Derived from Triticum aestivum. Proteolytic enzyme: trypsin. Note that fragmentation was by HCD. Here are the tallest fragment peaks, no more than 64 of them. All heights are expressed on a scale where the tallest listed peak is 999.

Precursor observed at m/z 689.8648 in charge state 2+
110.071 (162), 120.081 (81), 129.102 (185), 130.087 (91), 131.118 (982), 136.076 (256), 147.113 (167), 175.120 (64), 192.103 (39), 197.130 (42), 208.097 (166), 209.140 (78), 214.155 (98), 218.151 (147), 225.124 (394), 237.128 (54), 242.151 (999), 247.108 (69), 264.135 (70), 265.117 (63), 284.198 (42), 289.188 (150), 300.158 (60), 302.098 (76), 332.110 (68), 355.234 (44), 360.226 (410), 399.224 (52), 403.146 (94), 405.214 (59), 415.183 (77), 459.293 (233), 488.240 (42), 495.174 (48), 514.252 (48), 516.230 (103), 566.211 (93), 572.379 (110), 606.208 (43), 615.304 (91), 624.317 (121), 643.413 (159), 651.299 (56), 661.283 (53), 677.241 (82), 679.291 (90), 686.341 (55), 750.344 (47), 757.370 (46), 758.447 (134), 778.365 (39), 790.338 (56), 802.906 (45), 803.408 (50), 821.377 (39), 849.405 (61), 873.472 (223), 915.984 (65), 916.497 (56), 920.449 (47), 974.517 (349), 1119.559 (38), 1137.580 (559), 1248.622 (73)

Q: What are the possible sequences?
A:
* LQYTDDALVAAAK (99%)

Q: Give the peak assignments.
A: y1-H2O at 129.10 | y1-NH3 at 130.09 | Y immonium at 136.08 | y1 at 147.11 | a2 at 214.16 | y2 at 218.15 | b2-NH3 at 225.12 | b2 at 242.15 | internal YT-H2O at 247.11 | internal YT at 265.12 | internal ALV at 284.20 | y3 at 289.19 | internal DAL at 300.16 | internal DDA at 302.10 | internal TDD at 332.11 | internal ALVA at 355.23 | y4 at 360.23 | internal DALV at 399.22 | internal TDDA at 403.15 | b3 at 405.21 | internal DDAL at 415.18 | y5 at 459.29 | internal YTDD at 495.17 | y6 at 572.38 | y12-H2O(2+) at 624.32 | y7 at 643.41 | y8 at 758.45 | y9 at 873.47 | y10 at 974.52 | y11 at 1137.58 | y12-NH3 at 1248.62